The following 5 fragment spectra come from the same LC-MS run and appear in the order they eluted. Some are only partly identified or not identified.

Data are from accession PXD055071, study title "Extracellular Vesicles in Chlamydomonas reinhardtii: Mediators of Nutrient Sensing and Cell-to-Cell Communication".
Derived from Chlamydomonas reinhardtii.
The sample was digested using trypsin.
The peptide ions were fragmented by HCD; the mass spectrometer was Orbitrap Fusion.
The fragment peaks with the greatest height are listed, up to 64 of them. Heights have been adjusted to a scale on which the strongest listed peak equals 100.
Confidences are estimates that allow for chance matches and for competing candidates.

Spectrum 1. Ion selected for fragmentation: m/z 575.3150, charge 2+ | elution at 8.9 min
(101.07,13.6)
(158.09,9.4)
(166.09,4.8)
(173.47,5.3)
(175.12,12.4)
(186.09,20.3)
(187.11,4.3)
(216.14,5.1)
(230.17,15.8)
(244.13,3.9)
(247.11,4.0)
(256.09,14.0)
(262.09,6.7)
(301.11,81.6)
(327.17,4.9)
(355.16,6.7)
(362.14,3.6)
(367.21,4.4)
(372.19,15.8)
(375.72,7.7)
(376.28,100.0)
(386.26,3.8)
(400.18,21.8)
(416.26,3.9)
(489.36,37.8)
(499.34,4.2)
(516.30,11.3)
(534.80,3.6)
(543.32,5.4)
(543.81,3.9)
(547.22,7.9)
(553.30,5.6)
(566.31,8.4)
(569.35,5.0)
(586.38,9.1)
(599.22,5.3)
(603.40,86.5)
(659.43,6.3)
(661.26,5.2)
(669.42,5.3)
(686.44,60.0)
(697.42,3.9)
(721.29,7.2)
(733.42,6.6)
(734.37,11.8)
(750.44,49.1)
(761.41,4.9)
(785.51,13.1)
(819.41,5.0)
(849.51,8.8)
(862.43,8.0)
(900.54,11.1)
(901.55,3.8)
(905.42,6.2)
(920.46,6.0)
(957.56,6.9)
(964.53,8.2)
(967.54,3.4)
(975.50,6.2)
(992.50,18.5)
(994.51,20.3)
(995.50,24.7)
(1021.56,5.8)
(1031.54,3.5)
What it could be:
1. (tmt)-TGQW(diox)QLR 40%
Fragment matches:
(101.07,13.6) [imm(Q)]
(158.09,9.4) [y1-NH3]
(166.09,4.8) [none]
(173.47,5.3) [none]
(175.12,12.4) [y1]
(186.09,20.3) [none]
(187.11,4.3) [none]
(216.14,5.1) [none]
(230.17,15.8) [intact tag]
(244.13,3.9) [none]
(247.11,4.0) [none]
(256.09,14.0) [none]
(262.09,6.7) [none]
(301.11,81.6) [none]
(327.17,4.9) [none]
(355.16,6.7) [none]
(362.14,3.6) [none]
(367.21,4.4) [none]
(372.19,15.8) [none]
(375.72,7.7) [none]
(376.28,100.0) [none]
(386.26,3.8) [none]
(400.18,21.8) [none]
(416.26,3.9) [y3]
(489.36,37.8) [none]
(499.34,4.2) [none]
(516.30,11.3) [b3]
(534.80,3.6) [none]
(543.32,5.4) [none]
(543.81,3.9) [none]
(547.22,7.9) [none]
(553.30,5.6) [none]
(566.31,8.4) [prec-H2O²⁺]
(569.35,5.0) [none]
(586.38,9.1) [none]
(599.22,5.3) [none]
(603.40,86.5) [none]
(659.43,6.3) [none]
(661.26,5.2) [none]
(669.42,5.3) [none]
(686.44,60.0) [none]
(697.42,3.9) [none]
(721.29,7.2) [none]
(733.42,6.6) [none]
(734.37,11.8) [b4]
(750.44,49.1) [none]
(761.41,4.9) [none]
(785.51,13.1) [none]
(819.41,5.0) [y6]
(849.51,8.8) [none]
(862.43,8.0) [b5]
(900.54,11.1) [none]
(901.55,3.8) [none]
(905.42,6.2) [none]
(920.46,6.0) [none]
(957.56,6.9) [none]
(964.53,8.2) [none]
(967.54,3.4) [none]
(975.50,6.2) [none]
(992.50,18.5) [none]
(994.51,20.3) [none]
(995.50,24.7) [none]
(1021.56,5.8) [none]
(1031.54,3.5) [none]

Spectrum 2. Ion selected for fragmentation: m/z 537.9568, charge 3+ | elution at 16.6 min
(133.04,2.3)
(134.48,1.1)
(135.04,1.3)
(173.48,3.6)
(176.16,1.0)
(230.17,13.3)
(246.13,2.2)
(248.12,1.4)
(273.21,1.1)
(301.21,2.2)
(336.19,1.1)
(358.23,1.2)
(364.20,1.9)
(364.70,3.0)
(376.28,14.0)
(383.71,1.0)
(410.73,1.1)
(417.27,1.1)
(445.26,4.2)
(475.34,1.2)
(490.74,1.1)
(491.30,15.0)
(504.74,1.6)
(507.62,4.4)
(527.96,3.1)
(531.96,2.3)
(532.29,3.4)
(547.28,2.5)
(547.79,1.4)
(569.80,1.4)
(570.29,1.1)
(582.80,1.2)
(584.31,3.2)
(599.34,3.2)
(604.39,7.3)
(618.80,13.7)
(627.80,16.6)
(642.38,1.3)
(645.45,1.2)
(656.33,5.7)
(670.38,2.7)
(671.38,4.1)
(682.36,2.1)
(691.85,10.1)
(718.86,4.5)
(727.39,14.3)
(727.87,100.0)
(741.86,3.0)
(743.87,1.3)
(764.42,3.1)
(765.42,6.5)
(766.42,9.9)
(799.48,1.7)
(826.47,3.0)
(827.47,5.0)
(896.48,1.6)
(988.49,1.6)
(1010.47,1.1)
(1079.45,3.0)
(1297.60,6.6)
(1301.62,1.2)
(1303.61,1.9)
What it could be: unknown

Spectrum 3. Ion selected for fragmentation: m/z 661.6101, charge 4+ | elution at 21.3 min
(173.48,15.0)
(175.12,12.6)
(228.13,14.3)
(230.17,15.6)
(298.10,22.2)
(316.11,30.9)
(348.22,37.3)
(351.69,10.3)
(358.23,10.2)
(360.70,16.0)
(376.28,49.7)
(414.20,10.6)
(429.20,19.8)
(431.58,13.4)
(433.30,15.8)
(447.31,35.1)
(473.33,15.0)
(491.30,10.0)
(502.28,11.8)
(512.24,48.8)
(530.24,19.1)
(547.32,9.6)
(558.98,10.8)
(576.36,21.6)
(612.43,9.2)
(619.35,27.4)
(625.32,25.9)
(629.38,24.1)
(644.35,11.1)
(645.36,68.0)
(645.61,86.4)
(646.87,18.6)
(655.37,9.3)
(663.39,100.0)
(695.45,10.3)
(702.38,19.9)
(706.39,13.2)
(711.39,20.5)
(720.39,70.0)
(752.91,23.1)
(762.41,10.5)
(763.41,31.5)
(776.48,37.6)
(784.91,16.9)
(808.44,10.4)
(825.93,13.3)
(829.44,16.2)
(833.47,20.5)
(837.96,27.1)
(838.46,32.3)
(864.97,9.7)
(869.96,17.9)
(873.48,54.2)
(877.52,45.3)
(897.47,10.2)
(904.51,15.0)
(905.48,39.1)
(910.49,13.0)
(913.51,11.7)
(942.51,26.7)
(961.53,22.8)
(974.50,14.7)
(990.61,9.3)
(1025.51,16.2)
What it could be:
1. (tmt)-QFNTIAGLM(ox)EGTARPDYK(tmt)R isolated at M+1 99%
Fragment matches:
(173.48,15.0) [none]
(175.12,12.6) [y1]
(228.13,14.3) [none]
(230.17,15.6) [intact tag]
(298.10,22.2) [none]
(316.11,30.9) [none]
(348.22,37.3) [y3²⁺]
(351.69,10.3) [none]
(358.23,10.2) [b1]
(360.70,16.0) [none]
(376.28,49.7) [none]
(414.20,10.6) [none]
(429.20,19.8) [none]
(431.58,13.4) [y9³⁺]
(433.30,15.8) [none]
(447.31,35.1) [none]
(473.33,15.0) [none]
(491.30,10.0) [none]
(502.28,11.8) [none]
(512.24,48.8) [none]
(530.24,19.1) [none]
(547.32,9.6) [none]
(558.98,10.8) [none]
(576.36,21.6) [none]
(612.43,9.2) [none]
(619.35,27.4) [b3]
(625.32,25.9) [none]
(629.38,24.1) [none]
(644.35,11.1) [none]
(645.36,68.0) [prec-CH4SO⁴⁺]
(645.61,86.4) [prec-CH4SO⁴⁺ isotope]
(646.87,18.6) [y9²⁺]
(655.37,9.3) [none]
(663.39,100.0) [none]
(695.45,10.3) [y3]
(702.38,19.9) [b4-H2O]
(706.39,13.2) [none]
(711.39,20.5) [y10²⁺]
(720.39,70.0) [b4]
(752.91,23.1) [y11-CH4SO²⁺]
(762.41,10.5) [y18³⁺]
(763.41,31.5) [none]
(776.48,37.6) [none]
(784.91,16.9) [y11²⁺]
(808.44,10.4) [none]
(825.93,13.3) [none]
(829.44,16.2) [none]
(833.47,20.5) [b5]
(837.96,27.1) [y13-CH4SO²⁺]
(838.46,32.3) [y13-CH4SO²⁺ isotope]
(864.97,9.7) [none]
(869.96,17.9) [y13²⁺]
(873.48,54.2) [y14-CH4SO²⁺]
(877.52,45.3) [none]
(897.47,10.2) [none]
(904.51,15.0) [b6]
(905.48,39.1) [y14²⁺]
(910.49,13.0) [none]
(913.51,11.7) [none]
(942.51,26.7) [none]
(961.53,22.8) [b7]
(974.50,14.7) [b16²⁺]
(990.61,9.3) [none]
(1025.51,16.2) [none]

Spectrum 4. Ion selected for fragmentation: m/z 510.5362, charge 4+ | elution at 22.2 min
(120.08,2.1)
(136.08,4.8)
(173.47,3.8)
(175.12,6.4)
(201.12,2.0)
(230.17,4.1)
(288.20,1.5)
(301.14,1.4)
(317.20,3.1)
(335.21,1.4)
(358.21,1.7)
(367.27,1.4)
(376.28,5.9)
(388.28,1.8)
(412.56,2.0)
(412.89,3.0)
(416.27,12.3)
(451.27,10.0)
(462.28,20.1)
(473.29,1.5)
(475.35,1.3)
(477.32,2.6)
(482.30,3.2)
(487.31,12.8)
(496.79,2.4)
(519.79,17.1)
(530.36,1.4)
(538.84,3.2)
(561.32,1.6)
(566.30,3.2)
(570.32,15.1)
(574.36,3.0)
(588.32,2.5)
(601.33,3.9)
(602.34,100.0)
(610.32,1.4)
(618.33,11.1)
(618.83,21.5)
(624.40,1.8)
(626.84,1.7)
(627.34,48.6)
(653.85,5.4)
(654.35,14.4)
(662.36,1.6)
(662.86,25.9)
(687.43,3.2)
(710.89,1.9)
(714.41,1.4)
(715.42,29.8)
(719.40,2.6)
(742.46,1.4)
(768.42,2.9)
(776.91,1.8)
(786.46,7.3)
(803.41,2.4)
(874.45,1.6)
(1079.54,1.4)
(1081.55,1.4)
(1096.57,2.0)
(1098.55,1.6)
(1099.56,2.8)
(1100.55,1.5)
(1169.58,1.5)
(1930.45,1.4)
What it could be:
1. (tmt)-SVADLANTN(deam)K(tmt)DYLR 99%
Fragment matches:
(120.08,2.1) [none]
(136.08,4.8) [imm(Y)]
(173.47,3.8) [none]
(175.12,6.4) [y1]
(201.12,2.0) [none]
(230.17,4.1) [intact tag]
(288.20,1.5) [y2]
(301.14,1.4) [none]
(317.20,3.1) [b1]
(335.21,1.4) [none]
(358.21,1.7) [none]
(367.27,1.4) [none]
(376.28,5.9) [none]
(388.28,1.8) [a2]
(412.56,2.0) [none]
(412.89,3.0) [none]
(416.27,12.3) [b2]
(451.27,10.0) [y3]
(462.28,20.1) [y5²⁺]
(473.29,1.5) [none]
(475.35,1.3) [none]
(477.32,2.6) [none]
(482.30,3.2) [none]
(487.31,12.8) [b3]
(496.79,2.4) [none]
(519.79,17.1) [y6²⁺]
(530.36,1.4) [none]
(538.84,3.2) [none]
(561.32,1.6) [y7-H2O²⁺]
(566.30,3.2) [y4]
(570.32,15.1) [y7²⁺]
(574.36,3.0) [none]
(588.32,2.5) [int. N(deam)K(tmt)D]
(601.33,3.9) [none]
(602.34,100.0) [b4]
(610.32,1.4) [none]
(618.33,11.1) [y8-H2O²⁺]
(618.83,21.5) [y8-NH3²⁺]
(624.40,1.8) [none]
(626.84,1.7) [none]
(627.34,48.6) [y8²⁺]
(653.85,5.4) [y9-H2O²⁺]
(654.35,14.4) [y9-NH3²⁺]
(662.36,1.6) [none]
(662.86,25.9) [y9²⁺]
(687.43,3.2) [a5]
(710.89,1.9) [y10-NH3²⁺]
(714.41,1.4) [none]
(715.42,29.8) [b5]
(719.40,2.6) [y10²⁺]
(742.46,1.4) [none]
(768.42,2.9) [none]
(776.91,1.8) [y11²⁺]
(786.46,7.3) [b6]
(803.41,2.4) [none]
(874.45,1.6) [none]
(1079.54,1.4) [none]
(1081.55,1.4) [none]
(1096.57,2.0) [none]
(1098.55,1.6) [none]
(1099.56,2.8) [none]
(1100.55,1.5) [none]
(1169.58,1.5) [none]
(1930.45,1.4) [none]

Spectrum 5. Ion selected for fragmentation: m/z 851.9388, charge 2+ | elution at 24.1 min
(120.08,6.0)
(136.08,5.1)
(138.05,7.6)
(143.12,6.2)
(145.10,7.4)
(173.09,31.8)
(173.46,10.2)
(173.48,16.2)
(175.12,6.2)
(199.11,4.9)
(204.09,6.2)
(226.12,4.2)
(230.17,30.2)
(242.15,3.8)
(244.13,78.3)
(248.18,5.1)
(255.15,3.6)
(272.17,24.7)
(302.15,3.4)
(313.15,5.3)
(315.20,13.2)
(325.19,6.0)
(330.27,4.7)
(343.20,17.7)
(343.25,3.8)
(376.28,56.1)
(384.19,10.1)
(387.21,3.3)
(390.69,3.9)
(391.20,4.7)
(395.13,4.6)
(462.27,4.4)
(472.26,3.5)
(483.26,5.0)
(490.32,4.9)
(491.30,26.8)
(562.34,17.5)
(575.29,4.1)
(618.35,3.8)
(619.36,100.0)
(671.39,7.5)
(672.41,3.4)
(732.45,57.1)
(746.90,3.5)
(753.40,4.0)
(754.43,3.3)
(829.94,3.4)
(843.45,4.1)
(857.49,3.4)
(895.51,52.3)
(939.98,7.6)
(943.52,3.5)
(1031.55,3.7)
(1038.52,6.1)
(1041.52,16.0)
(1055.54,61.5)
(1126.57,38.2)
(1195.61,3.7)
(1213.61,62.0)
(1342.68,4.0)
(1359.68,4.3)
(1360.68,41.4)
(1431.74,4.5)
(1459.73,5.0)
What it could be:
1. TAAVFSAC(cam)YLGADK(tmt) 99%
Fragment matches:
(120.08,6.0) [imm(F)]
(136.08,5.1) [imm(Y)]
(138.05,7.6) [none]
(143.12,6.2) [none]
(145.10,7.4) [a2]
(173.09,31.8) [b2]
(173.46,10.2) [none]
(173.48,16.2) [none]
(175.12,6.2) [none]
(199.11,4.9) [none]
(204.09,6.2) [none]
(226.12,4.2) [b3-H2O]
(230.17,30.2) [intact tag]
(242.15,3.8) [int. AAV]
(244.13,78.3) [b3]
(248.18,5.1) [none]
(255.15,3.6) [none]
(272.17,24.7) [none]
(302.15,3.4) [none]
(313.15,5.3) [none]
(315.20,13.2) [a4]
(325.19,6.0) [b4-H2O]
(330.27,4.7) [none]
(343.20,17.7) [b4]
(343.25,3.8) [none]
(376.28,56.1) [y1]
(384.19,10.1) [none]
(387.21,3.3) [none]
(390.69,3.9) [none]
(391.20,4.7) [none]
(395.13,4.6) [none]
(462.27,4.4) [none]
(472.26,3.5) [none]
(483.26,5.0) [none]
(490.32,4.9) [none]
(491.30,26.8) [y2]
(562.34,17.5) [y3]
(575.29,4.1) [none]
(618.35,3.8) [none]
(619.36,100.0) [y4]
(671.39,7.5) [none]
(672.41,3.4) [none]
(732.45,57.1) [y5]
(746.90,3.5) [none]
(753.40,4.0) [none]
(754.43,3.3) [none]
(829.94,3.4) [none]
(843.45,4.1) [none]
(857.49,3.4) [none]
(895.51,52.3) [y6]
(939.98,7.6) [none]
(943.52,3.5) [none]
(1031.55,3.7) [none]
(1038.52,6.1) [y7-NH3]
(1041.52,16.0) [none]
(1055.54,61.5) [y7]
(1126.57,38.2) [y8]
(1195.61,3.7) [y9-H2O]
(1213.61,62.0) [y9]
(1342.68,4.0) [y10-H2O]
(1359.68,4.3) [none]
(1360.68,41.4) [y10]
(1431.74,4.5) [none]
(1459.73,5.0) [y11]